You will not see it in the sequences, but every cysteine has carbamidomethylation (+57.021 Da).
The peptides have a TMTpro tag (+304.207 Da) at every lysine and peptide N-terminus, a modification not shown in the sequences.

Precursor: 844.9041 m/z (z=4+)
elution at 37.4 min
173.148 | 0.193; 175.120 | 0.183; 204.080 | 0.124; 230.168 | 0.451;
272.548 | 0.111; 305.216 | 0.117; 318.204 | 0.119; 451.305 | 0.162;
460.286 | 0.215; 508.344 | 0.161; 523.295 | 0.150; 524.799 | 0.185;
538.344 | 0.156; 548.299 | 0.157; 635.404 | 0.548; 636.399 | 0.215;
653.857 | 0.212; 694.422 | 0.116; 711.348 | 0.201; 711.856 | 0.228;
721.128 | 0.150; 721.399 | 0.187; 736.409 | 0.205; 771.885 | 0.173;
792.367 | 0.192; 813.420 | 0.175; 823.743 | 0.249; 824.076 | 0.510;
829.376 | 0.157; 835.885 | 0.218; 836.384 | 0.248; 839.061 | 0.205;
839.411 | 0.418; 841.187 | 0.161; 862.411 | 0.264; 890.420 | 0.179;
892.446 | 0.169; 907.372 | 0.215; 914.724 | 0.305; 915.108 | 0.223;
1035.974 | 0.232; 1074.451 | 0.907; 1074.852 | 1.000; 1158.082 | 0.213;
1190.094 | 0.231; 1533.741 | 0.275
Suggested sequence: GADEDDEKEWGDDEEEQPSKR - 90%
PTMs: only the fixed ones
Theoretical neutral mass: 3375.6160 Da
Precursor error: -8.5 ppm
Share of listed intensity explained: 23%
Bond coverage: 9 of 20
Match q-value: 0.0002
Ions assigned: 175.120 [y1]; 305.216 [cleaved tag]; 460.286 [y5 2+]; 524.799 [y6 2+]; 548.299 [b3]; 653.857 [y8 2+]; 792.367 [b5]; 824.076 [y15 3+]; 862.411 [y16 3+]; 890.420 [y12 2+]; 892.446 [b10 2+]; 1035.974 [b13 2+]

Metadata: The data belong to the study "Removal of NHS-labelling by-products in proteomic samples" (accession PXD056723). Organisms in this study: Homo sapiens and Bos taurus. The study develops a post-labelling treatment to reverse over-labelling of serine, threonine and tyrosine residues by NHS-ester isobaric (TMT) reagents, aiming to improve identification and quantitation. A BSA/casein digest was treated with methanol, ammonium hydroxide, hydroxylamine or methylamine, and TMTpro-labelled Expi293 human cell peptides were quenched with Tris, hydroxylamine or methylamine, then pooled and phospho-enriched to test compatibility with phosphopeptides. Digestion: trypsin. The instrument in this experiment was Orbitrap Ascend; ions were fragmented by HCD.